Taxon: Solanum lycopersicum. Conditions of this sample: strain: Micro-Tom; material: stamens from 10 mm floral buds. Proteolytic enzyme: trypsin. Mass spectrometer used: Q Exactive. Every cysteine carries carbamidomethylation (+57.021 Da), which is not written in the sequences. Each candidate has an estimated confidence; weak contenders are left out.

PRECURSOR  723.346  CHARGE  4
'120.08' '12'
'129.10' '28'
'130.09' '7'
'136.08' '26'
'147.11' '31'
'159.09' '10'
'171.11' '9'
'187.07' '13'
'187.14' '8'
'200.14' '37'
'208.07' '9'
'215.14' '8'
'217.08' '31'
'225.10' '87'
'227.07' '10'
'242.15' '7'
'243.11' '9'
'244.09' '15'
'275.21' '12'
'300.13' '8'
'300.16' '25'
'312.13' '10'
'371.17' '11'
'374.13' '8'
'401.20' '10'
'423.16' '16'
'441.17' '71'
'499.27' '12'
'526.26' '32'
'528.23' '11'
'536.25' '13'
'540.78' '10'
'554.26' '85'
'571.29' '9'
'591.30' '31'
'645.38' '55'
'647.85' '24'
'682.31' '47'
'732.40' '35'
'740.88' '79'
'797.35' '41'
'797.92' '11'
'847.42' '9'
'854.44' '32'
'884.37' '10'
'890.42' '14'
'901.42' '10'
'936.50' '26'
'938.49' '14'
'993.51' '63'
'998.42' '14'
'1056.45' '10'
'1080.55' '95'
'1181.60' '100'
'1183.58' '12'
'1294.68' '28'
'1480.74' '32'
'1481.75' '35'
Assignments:
mz,ion
147.11,y1
275.21,y2
645.38,y5
732.40,y6
936.50,y8
993.51,y9
1080.55,y10
540.78,y10(2+)
1181.60,y11
591.30,y11(2+)
1294.68,y12
647.85,y12(2+)
1480.74,y14
740.88,y14(2+)
854.44,y16(2+)
225.10,b2
312.13,b3
441.17,b4
554.26,b5
682.31,b6
797.35,b7
884.37,b8
998.42,b9
528.23,b10(2+)
129.10,y1-H2O
130.09,y1-NH3
423.16,b4-H2O
536.25,b5-H2O
526.26,a5
171.11,internal IG
187.07,internal GE
187.14,internal IT-CO
215.14,internal IT
217.08,internal SE
242.15,internal IQ
243.11,internal QN
244.09,internal QD
300.16,internal IGE
371.17,internal PCL
374.13,internal DSNG
401.20,internal GEIT
499.27,internal PCLK
120.08,Imm-F
1481.75,y14 13C
Candidate sequences:
#1 SHSEIQDSNGQNIGEITSGGFSPCLKK	0.99
Chemical formula: C120H192N36O45S
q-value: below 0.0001
Measured neutral mass: 2889.355 Da
Order not shown by the fragments: S1-H2, N12-I13, G14-E15, G20-F21, P23-L25